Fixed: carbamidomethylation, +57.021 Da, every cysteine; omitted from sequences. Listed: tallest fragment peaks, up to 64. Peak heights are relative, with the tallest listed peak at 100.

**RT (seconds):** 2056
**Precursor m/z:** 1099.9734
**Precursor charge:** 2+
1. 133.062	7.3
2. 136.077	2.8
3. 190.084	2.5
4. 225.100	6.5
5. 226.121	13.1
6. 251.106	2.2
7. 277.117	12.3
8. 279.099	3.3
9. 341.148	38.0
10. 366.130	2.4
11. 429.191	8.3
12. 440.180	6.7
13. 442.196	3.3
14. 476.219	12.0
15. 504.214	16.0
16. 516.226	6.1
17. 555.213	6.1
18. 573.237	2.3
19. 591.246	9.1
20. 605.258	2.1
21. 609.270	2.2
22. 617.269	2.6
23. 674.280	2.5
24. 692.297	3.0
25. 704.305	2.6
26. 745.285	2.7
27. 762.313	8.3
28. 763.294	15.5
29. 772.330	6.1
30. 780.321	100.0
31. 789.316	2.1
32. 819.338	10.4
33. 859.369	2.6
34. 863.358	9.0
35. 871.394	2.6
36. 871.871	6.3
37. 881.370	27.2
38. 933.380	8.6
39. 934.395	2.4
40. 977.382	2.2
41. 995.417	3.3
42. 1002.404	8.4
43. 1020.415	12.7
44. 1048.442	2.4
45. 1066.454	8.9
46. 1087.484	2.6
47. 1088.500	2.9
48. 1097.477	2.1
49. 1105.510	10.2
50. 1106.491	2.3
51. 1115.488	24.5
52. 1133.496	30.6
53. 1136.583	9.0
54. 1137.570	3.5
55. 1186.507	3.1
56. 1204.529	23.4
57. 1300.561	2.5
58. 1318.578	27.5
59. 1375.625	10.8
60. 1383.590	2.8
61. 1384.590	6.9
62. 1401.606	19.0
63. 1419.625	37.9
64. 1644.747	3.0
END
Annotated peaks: y1 +N (133.062), y2 +G (190.084), y3 +S (277.117), y4 +Y (440.180), y5 +D (555.213), y7 +PQ (780.321), y8 +T (881.370), y9 +N (995.417), y10 +A (1066.454), b2 +HS (225.100), b4 +GF (429.191), b5 +S (516.226), b6 +T (617.269), b7 +S (704.305), b8 +D (819.338), b9 +N (933.380), b10 +S (1020.415), b11 +I (1133.496), b12 +A (1204.529), b13 +N (1318.578), b14 +T (1419.625), b16 +PQ (1644.747), y7-H2O (762.313), y7-NH3 (763.294), y8-H2O (863.358), y10-H2O (1048.442), b10-H2O (1002.404), b11-H2O (1115.488), b13-H2O (1300.561), b14-H2O (1401.606), b17-NH3^2 (871.871), internal PQ (226.121), internal YS (251.106), internal DY (279.099), internal PQD (341.148), internal DYS (366.130), internal TPQD (442.196), internal PQDY (504.214), internal PQDYS (591.246), immonium Y (136.077)
Top candidate: HSGFSTSDNSIANTPQDYSGN
ID confidence: near certain, 99%
Formula: C90H131N27O38
Calculated monoisotopic mass: 2197.9148 Da
Matched intensity: 84%
Source protein: Phosphatidylinositol-3-phosphate phosphatase MTMR7 (MTMR7, Q9Y216)
Position in protein: 565-585
Organism: Homo sapiens
Measured neutral mass: 2197.932 Da
Order not fixed by the main ion series: H1-S2, G3-F4, P15-Q16

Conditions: The sample comes from Homo sapiens. Spectra were acquired by HCD fragmentation.